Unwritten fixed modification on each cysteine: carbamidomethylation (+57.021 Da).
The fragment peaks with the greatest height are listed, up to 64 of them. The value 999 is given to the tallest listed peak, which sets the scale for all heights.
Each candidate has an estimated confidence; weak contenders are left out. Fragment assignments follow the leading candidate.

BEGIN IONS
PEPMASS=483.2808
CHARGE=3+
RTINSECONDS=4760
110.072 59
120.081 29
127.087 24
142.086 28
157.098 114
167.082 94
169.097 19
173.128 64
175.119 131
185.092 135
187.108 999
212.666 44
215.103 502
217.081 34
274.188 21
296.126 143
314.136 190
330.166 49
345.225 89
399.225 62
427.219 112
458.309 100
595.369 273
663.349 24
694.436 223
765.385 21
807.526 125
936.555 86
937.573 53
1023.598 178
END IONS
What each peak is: 175.12 = y1, 274.19 = y2, 345.23 = y3, 458.31 = y4, 595.37 = y5, 694.44 = y6, 807.53 = y7, 936.56 = y8, 1023.60 = y9, 215.10 = b2, 187.11 = a2, 157.10 = internal-PS-CO, 167.08 = internal-PS-H2O, 185.09 = internal-PS, 217.08 = internal-SE, 296.13 = internal-PSE-H2O, 314.14 = internal-PSE, 330.17 = internal-SEI, 427.22 = internal-IPSE, 663.35 = internal-PSEIVH, 110.07 = imm H
Peptide call: DVIPSEIVHLAVR (0.99)
Modifications: none
Chemical formula: C65H110N18O19
Calculated mass: 1446.8195 Da
Explained intensity: 91%
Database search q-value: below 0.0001
Order not fixed by the main ion series: D1-V2, I3-P4

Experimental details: The sample was prepared from Microbacterium sp. Sample details: strain: HG3. Digest: trypsin. Measured on Q Exactive HF.